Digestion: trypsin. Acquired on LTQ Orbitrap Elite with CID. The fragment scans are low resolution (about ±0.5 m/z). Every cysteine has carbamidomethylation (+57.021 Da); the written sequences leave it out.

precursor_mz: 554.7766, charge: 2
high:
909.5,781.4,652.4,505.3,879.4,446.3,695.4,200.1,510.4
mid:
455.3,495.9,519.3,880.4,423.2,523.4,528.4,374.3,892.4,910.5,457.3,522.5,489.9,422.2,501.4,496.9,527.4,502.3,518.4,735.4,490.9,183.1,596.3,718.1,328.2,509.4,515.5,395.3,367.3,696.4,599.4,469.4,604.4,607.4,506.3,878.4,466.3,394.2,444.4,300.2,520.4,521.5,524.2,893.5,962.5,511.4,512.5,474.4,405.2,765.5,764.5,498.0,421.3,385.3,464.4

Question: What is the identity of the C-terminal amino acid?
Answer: Lysine, written K.

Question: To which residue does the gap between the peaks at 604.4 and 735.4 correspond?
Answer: The match is methionine (M): gap 131.0, residue mass 131.0.

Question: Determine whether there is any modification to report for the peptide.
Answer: The answer is no.

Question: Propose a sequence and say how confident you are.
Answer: {"AQQEFMNIK": "99%"}

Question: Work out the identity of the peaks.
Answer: 183.1 (b2-17) | 200.1 (b2) | 300.2 (a3) | 328.2 (b3) | 374.3 (y3) | 455.3 (y7^2) | 457.3 (b4) | 505.3 (y4) | 506.3 (y4 M+1) | 519.3 (y8^2) | 604.4 (b5) | 652.4 (y5) | 735.4 (b6) | 764.5 (y6-17) | 781.4 (y6) | 892.4 (y7-17) | 893.5 (y7-17 M+1) | 909.5 (y7) | 910.5 (y7 M+1) | 962.5 (b8)

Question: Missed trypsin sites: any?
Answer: Missed sites: 0.

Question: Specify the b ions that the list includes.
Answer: b2, b3, b4, b5, b6 and b8.